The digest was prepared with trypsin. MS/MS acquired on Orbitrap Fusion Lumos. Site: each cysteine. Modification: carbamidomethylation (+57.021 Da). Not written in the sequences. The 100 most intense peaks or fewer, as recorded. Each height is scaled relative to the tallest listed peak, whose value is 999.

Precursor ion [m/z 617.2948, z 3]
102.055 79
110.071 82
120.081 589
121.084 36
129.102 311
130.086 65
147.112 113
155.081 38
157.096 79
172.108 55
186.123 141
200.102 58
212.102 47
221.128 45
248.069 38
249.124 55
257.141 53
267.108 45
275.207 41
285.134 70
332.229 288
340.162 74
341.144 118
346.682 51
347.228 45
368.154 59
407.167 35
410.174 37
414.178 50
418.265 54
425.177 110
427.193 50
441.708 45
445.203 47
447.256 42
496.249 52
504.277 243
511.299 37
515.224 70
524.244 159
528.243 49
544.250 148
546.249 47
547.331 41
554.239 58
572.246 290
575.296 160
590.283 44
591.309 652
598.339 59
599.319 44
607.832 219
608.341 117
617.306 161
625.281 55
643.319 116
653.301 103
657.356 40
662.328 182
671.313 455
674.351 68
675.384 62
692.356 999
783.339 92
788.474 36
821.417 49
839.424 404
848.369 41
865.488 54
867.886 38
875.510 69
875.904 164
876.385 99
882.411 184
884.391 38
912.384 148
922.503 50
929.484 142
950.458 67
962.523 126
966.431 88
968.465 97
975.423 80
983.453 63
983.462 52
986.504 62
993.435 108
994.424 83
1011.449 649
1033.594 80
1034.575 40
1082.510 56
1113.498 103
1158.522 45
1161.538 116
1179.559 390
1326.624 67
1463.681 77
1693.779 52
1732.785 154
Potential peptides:
* VGTEHFPNEFTSGDGKK (99%)
Modifications: none; Formula: C81H120N22O28; Theoretical neutral mass: 1848.8642 Da; Precursor mass error: -0.9 ppm; Cleavages seen: 15 of 16; Observed mass: 1848.863 Da
Assignments: {"692.356": "y7", "591.309": "y6", "1011.449": "b9", "120.081": "immonium F", "671.313": "b6", "839.424": "y8", "1179.559": "y11", "129.102": "a2", "332.229": "y3", "504.277": "y5", "882.411": "b8", "875.904": "y16^2", "524.244": "b5", "1732.785": "y16-H2O", "186.123": "GK internal", "341.144": "PNE internal", "643.319": "a6", "147.112": "y1", "425.177": "GTEH internal", "993.435": "b9-H2O", "653.301": "b6-H2O", "968.465": "y9", "994.424": "b9-NH3", "110.071": "immonium H", "157.096": "b2", "102.055": "immonium E", "1463.681": "y13", "285.134": "HF internal", "515.224": "TEHF internal", "674.351": "y7-H2O", "950.458": "y9-H2O", "1326.624": "y12", "130.086": "y1-NH3", "983.453": "a9", "368.154": "TEH internal", "1082.510": "y10", "249.124": "FT internal", "257.141": "HF-CO internal", "1693.779": "y15", "496.249": "a5", "346.682": "y7^2", "414.178": "EHF internal", "821.417": "y8-H2O", "212.102": "PN internal", "267.108": "EH internal", "1158.522": "b10", "221.128": "FT-CO internal", "441.708": "b8^2", "590.283": "y11^2", "447.256": "y4", "275.207": "y2", "121.084": "immonium F iso1"}